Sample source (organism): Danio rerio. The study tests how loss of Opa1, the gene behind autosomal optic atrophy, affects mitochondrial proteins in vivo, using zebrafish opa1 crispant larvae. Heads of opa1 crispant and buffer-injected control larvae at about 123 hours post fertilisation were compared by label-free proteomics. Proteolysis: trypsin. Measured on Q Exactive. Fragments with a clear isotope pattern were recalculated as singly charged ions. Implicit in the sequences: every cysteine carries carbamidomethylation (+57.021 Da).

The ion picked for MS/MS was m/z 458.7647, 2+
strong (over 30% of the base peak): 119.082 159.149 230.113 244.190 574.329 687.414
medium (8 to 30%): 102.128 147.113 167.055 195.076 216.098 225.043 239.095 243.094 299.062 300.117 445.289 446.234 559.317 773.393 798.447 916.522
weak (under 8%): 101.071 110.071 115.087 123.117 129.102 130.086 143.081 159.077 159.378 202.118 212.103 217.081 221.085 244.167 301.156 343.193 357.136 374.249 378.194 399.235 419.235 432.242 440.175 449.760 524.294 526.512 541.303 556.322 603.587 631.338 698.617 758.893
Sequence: TQIEAARK
Match confidence: confident
PTMs: none
Explained intensity: 49%
Bonds covered: 5 of 7
Organism: Danio rerio
Observed mass: 915.515 Da
Peak labels: 147.11: y1 | 374.25: y3 | 445.29: y4 | 574.33: y5 | 687.41: y6 | 230.11: b2 | 129.10: y1-H2O | 130.09: y1-NH3 | 556.32: y5-H2O | 798.45: y7-NH3 | 399.24: y7-H2O++ | 212.10: b2-H2O | 202.12: a2 | 449.76: precursor-H2O++ | 916.52: precursor | 115.09: int. AA-CO | 143.08: int. AA | 101.07: immonium Q